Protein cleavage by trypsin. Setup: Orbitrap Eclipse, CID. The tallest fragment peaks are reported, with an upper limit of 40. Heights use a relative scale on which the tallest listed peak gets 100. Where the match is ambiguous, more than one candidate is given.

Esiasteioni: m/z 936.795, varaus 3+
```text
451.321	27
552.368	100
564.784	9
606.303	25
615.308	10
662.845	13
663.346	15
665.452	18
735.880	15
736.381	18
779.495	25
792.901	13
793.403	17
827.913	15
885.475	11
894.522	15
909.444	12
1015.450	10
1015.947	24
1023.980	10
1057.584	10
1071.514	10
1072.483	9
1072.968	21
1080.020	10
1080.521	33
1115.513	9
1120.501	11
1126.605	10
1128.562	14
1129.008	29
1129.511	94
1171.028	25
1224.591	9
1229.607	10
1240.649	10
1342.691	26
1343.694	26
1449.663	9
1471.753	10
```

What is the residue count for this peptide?
Length: 18 residues.

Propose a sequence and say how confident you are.
  [TMTpro]-HVNTENETIQNS[Phospho]YDNITK[TMTpro] (99%)

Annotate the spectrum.
451.32 -> y1, 552.37 -> y2, 665.45 -> y3, 779.50 -> y4, 894.52 -> y5, 1057.58 -> y6, 1224.59 -> y7, 885.48 -> b5, 1128.56 -> b7, 564.78 -> b7++, 1229.61 -> b8, 615.31 -> b8++, 1342.69 -> b9, 735.88 -> b10++, 792.90 -> b11++, 1015.45 -> b14++, 1129.01 -> b16++, 1126.61 -> y7-H3PO4, 1240.65 -> y8-H3PO4, 1449.66 -> y9-NH3, 606.30 -> b8-H2O++, 662.85 -> b9-H2O++, 1080.02 -> b16-H3PO4++, 1120.50 -> b16-NH3++, 1171.03 -> b17-NH3++, 663.35 -> b9-H2O++ iso1, 736.38 -> b10++ iso1, 793.40 -> b11++ iso1, 1015.95 -> b14++ iso1, 1343.69 -> b9 iso1

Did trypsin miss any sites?
Zero.

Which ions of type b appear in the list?
b5, b7, b8, b9, b10, b11, b14 and b16.

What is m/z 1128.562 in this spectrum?
m/z 1128.562 corresponds to b7, i.e. the first 7 residues (HVNTENE), charge 1+.

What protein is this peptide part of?
Uncharacterized protein (PF3D7_1435600, Q8ILA8), residues 1506 to 1523.